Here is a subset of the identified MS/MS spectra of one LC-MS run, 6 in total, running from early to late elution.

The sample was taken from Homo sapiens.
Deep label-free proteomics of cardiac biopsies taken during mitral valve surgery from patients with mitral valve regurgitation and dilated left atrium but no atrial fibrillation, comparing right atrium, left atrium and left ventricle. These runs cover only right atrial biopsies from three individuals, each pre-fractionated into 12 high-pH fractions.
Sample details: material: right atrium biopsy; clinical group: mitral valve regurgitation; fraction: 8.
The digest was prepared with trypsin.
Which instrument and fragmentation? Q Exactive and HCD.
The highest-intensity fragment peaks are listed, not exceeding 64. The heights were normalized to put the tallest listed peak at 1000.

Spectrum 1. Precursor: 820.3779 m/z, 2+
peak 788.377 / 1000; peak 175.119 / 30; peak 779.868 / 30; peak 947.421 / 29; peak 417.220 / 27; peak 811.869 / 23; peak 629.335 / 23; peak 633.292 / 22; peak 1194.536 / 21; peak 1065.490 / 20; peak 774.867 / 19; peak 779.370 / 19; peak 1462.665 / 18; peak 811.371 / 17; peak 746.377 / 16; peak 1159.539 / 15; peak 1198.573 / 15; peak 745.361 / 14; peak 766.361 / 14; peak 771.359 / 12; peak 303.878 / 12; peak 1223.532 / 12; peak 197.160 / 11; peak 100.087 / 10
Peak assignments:
175.119  y1 +R
417.220  y3 +NQ
633.292  y5 +SE
746.377  y6 +L
1065.490  y8 +TW[Dioxidation]
1194.536  y9 +E
1223.532  b10
947.421  y7-NH3
1159.539  b10-CH4SO
788.377  precursor-CH4SO^2+
811.371  precursor-H2O^2+
811.869  precursor-NH3^2+
Candidate: AAM[Oxidation]RETW[Dioxidation]LSENQR (probable)
Modified residues: oxidation on M3 and dioxidation on W7
Matched intensity: 86%
Bonds covered: 6 of 12
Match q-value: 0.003
Residues whose order the peaks leave open: A1-R4, T6-W7, S9-E10, N11-Q12

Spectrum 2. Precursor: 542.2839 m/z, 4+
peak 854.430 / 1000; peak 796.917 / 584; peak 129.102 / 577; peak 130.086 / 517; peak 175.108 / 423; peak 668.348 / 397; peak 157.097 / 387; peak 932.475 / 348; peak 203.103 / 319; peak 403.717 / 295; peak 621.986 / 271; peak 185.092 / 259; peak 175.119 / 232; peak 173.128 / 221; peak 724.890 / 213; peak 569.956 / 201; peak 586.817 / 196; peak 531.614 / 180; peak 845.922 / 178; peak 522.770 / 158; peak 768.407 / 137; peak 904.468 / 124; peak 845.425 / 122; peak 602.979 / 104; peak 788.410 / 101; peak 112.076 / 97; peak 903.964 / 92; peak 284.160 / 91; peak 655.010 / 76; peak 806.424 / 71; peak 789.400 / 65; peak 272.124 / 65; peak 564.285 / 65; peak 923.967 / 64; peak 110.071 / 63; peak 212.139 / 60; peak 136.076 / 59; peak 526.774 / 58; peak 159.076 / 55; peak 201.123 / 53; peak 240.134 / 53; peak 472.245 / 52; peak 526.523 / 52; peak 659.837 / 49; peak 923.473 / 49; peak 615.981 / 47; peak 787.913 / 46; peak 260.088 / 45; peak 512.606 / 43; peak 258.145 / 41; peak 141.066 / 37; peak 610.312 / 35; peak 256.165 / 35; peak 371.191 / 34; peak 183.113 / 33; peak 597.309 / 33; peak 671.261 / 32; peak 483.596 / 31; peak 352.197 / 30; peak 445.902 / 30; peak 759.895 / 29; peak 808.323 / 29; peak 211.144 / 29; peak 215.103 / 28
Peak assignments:
175.119  y1 +R
806.424  y6
403.717  y6^2+
472.245  y7^2+ +H
522.770  y8^2+ +T
586.817  y9^2+ +K
668.348  y10^2+ +Y
445.902  y10^3+
724.890  y11^2+ +L
483.596  y11^3+
768.407  y12^2+ +S
512.606  y12^3+
796.917  y13^2+ +G
531.614  y13^3+
854.430  y14^2+ +D
569.956  y14^3+
903.964  y15^2+ +V
602.979  y15^3+
932.475  y16^2+ +G
621.986  y16^3+
655.010  y17^3+ +V
203.103  b2 +TT
564.285  y4-NH3
788.410  y6-H2O
789.400  y6-NH3
659.837  y10-NH3^2+
759.895  y12-NH3^2+
787.913  y13-H2O^2+
845.425  y14-H2O^2+
845.922  y14-NH3^2+
923.473  y16-H2O^2+
923.967  y16-NH3^2+
185.092  b2-H2O
284.160  b3-H2O
175.108  a2
129.102  int VG-CO
157.097  int VG
173.128  int TV-CO
183.113  int TV-H2O
201.123  int TV
215.103  int VD
240.134  int TVG-H2O
256.165  int VGV
258.145  int TVG
260.088  int DGS
272.124  int GVD
371.191  int VGVD
110.071  H immonium
136.076  Y immonium
904.468  y15^2+ isotope
Candidate: TTVGVDGSLYKTHPQYSRR via the M+1 peak (secure)
Modified residues: none
Matched intensity: 88%
Bonds covered: 13 of 18
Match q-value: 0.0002
Source protein: Hexokinase-1 (HK1, P19367)
Residues whose order the peaks leave open: P14-R18

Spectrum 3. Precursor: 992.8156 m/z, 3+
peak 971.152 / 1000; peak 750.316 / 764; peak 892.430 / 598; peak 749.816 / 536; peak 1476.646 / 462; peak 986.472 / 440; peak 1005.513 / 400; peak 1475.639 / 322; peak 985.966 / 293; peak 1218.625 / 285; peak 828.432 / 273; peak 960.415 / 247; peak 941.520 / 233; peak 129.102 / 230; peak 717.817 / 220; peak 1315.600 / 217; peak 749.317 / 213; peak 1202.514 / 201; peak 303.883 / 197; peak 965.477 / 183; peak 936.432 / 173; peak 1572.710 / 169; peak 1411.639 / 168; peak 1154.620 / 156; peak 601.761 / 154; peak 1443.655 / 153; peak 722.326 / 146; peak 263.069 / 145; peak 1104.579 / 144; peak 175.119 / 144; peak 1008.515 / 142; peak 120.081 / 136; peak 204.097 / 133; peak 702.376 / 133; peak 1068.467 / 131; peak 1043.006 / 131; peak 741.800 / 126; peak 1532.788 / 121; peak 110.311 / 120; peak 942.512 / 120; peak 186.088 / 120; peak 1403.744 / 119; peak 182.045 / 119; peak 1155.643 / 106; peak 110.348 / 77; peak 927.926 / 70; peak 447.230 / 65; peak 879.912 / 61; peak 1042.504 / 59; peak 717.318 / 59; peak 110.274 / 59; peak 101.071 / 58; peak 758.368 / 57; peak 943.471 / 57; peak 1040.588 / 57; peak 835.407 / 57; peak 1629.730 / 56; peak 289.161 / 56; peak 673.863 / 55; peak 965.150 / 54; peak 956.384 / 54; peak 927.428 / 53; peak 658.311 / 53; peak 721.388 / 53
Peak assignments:
175.119  y1 +R
289.161  y2 +N
447.230  y4 +GT
722.326  y6 +QM[Oxidation]
835.407  y7 +L
892.430  y8 +G
1005.513  y9 +I
1104.579  y10 +V
1218.625  y11 +N
673.863  y12^2+ +K
1403.744  y13 +G
702.376  y13^2+
1532.788  y14 +E
1008.515  y18^2+
960.415  b8
1202.514  b10 +NQ
601.761  b10^2+
1315.600  b11 +L
658.311  b11^2+
1443.655  b12 +Q
1572.710  b13 +E
1629.730  b14 +G
936.432  b16^2+ +KN
985.966  b17^2+ +V
1042.504  b18^2+ +I
828.432  y8-CH4SO
941.520  y9-CH4SO
1040.588  y10-CH4SO
1154.620  y11-CH4SO
927.428  b16-H2O^2+
927.926  b16-NH3^2+
971.152  precursor-CH4SO^3+
986.472  precursor-H2O^3+
101.071  Q immonium
120.081  F immonium
1043.006  b18^2+ isotope
Candidate: ENPRNFSDNQLQEGKNVIGLQM[Oxidation]GTNR via the M+1 peak (secure)
Modified residues: oxidation on M22
Matched intensity: 58%
Bonds covered: 15 of 25
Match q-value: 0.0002
Source protein: Transgelin-2 (TAGLN2, P37802)
Residues whose order the peaks leave open: E1-D8, N9-Q10, Q21-M22, G23-T24

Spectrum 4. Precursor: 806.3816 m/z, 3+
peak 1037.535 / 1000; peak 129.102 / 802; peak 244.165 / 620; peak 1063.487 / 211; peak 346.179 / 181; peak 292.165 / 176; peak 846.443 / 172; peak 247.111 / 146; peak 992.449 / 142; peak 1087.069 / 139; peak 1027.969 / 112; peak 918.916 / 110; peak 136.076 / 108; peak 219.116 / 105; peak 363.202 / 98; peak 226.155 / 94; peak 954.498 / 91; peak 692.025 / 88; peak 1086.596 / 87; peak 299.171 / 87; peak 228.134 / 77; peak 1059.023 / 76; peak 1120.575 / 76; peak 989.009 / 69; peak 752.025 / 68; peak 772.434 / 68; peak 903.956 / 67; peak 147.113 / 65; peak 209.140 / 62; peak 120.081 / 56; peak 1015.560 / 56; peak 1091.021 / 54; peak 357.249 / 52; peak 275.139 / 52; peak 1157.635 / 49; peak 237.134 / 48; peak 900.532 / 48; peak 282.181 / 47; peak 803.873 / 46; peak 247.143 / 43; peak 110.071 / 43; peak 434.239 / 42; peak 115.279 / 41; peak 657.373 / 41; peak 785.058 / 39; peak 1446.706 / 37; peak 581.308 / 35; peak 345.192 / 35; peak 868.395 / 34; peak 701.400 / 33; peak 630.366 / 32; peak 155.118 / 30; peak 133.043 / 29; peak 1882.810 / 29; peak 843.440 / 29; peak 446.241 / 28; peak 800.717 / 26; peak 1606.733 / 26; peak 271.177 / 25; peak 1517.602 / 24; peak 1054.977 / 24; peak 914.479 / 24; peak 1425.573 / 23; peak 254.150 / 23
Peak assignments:
147.113  y1 +K
244.165  y2 +P
357.249  y3 +L
630.366  y5 +C[Carbamidomethyl]L
701.400  y6 +A
772.434  y7 +A
900.532  y8 +K
1015.560  y9 +D
1086.596  y10 +A
1157.635  y11 +A
1446.706  y13 +C[Carbamidomethyl]Q[Deamidated]
1606.733  y14 +C[Carbamidomethyl]
803.873  y14^2+
868.395  y15^2+ +E
918.916  y16^2+ +T
992.449  y17^2+ +F
1027.969  y18^2+ +A
1063.487  y19^2+ +A
752.025  y20^3+ +K
292.165  b2 +YK
363.202  b3 +A
434.239  b4 +A
581.308  b5 +F
1517.602  b13
129.102  y1-H2O
226.155  y2-H2O
1054.977  y19-NH3^2+
275.139  b2-NH3
345.192  b3-H2O
346.179  b3-NH3
271.177  int KAA
120.081  F immonium
133.043  C(cam) immonium
136.076  Y immonium
Candidate: YKAAFTEC[Carbamidomethyl]C[Carbamidomethyl]Q[Deamidated]AADKAAC[Carbamidomethyl]LLPK (secure)
Modified residues: carbamidomethylation on C8, carbamidomethylation on C9, deamidation on Q10 and carbamidomethylation on C17
Matched intensity: 57%
Bonds covered: 18 of 20
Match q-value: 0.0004
Source protein: Albumin (ALB, P02768)
Residues whose order the peaks leave open: C9-Q10, C17-L18

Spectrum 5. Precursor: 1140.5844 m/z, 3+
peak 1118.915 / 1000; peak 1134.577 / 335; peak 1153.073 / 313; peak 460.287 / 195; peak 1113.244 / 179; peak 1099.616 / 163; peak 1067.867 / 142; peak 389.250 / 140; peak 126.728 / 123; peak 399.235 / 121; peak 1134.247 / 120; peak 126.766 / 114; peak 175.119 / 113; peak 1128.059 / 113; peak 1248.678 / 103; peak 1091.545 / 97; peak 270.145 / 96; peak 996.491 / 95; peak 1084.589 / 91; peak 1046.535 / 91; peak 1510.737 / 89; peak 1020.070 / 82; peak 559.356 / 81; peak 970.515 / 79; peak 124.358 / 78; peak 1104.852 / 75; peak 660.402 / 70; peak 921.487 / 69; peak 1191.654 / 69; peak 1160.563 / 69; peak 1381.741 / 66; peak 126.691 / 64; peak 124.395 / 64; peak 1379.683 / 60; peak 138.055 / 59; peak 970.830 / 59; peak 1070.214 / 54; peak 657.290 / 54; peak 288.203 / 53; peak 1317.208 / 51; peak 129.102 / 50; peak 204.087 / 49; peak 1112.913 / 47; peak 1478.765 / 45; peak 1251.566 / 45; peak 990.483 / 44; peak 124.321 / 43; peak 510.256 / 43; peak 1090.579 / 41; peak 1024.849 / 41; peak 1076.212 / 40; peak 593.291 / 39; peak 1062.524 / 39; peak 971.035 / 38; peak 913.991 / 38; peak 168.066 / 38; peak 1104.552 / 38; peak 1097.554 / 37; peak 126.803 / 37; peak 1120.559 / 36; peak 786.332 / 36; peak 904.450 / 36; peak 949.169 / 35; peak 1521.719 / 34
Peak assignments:
510.256  y4
657.290  y5 +M[Oxidation]
786.332  y6 +E
1251.566  y10
1160.563  y19^2+
399.235  b3 +LER
1099.616  b9
913.991  b15^2+
1020.070  b17^2+ +LV
1084.589  b18^2+ +E
1191.654  b20^2+ +TL
1248.678  b21^2+ +N
1317.208  b22^2+ +H
129.102  y1-H2O
593.291  y5-CH4SO
1118.915  precursor-CH4SO^3+
1134.247  precursor-H2O^3+
1134.577  precursor-NH3^3+
Candidate: LERPVIYIDQTRENVLVETLNHEM[Oxidation]YEAK via the M+1 peak (probable)
Modified residues: oxidation on M24
Matched intensity: 41%
Bonds covered: 10 of 27
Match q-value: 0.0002
Source protein: Amine oxidase [flavin-containing] B (MAOB, P27338)
Residues whose order the peaks leave open: L1-R3, P4-D9, Q10-V15, L16-V17, T19-L20, Y25-K28

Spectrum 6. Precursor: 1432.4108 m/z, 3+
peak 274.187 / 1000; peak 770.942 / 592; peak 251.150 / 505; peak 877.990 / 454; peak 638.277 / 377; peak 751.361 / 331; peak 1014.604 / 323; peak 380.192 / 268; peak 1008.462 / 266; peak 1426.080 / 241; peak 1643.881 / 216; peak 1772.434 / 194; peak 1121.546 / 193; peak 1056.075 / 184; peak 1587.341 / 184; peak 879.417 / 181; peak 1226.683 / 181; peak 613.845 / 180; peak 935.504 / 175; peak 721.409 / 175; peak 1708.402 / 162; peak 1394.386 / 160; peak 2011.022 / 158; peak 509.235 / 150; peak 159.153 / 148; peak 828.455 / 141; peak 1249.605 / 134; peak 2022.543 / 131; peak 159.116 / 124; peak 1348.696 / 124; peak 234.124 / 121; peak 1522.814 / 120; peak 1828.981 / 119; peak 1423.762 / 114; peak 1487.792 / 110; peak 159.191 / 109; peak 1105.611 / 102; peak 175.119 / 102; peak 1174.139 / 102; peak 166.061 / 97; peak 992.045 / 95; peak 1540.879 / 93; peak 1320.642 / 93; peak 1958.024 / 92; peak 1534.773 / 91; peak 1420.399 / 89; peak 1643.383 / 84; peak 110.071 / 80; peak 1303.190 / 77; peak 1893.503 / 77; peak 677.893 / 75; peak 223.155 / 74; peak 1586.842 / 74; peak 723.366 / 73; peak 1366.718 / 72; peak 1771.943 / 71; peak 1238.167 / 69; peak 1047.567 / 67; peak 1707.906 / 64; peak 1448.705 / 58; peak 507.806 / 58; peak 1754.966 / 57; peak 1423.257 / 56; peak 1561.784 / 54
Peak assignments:
175.119  y1 +R
274.187  y2 +V
1014.604  y9
507.806  y9^2+
1226.683  y11 +PD
613.845  y11^2+
677.893  y12^2+ +K
721.409  y13^2+ +S
1540.879  y14 +V
770.942  y14^2+
828.455  y15^2+ +D
1754.966  y16 +V
877.990  y16^2+
935.504  y17^2+ +D
992.045  y18^2+ +I
1056.075  y19^2+ +Q
1105.611  y20^2+ +V
1174.139  y21^2+ +H
1238.167  y22^2+ +Q
1366.718  y24^2+ +QE
1423.257  y25^2+ +I
1522.814  y27^2+ +AQ
1586.842  y28^2+ +Q
1643.383  y29^2+ +L
1707.906  y30^2+ +E
1771.943  y31^2+ +Q
251.150  b2 +LH
380.192  b3 +E
509.235  b4 +E
638.277  b5 +E
751.361  b6 +I
879.417  b7 +Q
1008.462  b8 +E
1121.546  b9 +L
1249.605  b10 +Q
1320.642  b11 +A
1448.705  b12 +Q
1561.784  b13 +I
1047.567  y19-NH3^2+
223.155  a2
723.366  a6
110.071  H immonium
1423.762  y25^2+ isotope
1587.341  y28^2+ isotope
1643.881  y29^2+ isotope
1708.402  y30^2+ isotope
1772.434  y31^2+ isotope
Candidate: LHEEEIQELQAQIQEQHVQIDVDVSKPDLTAALRDVR via the M+2 peak (secure)
Modified residues: none
Matched intensity: 80%
Bonds covered: 27 of 36
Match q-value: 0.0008
Source protein: Vimentin (VIM, P08670)
Residues whose order the peaks leave open: L1-H2, Q14-E15, P27-D28, L29-D35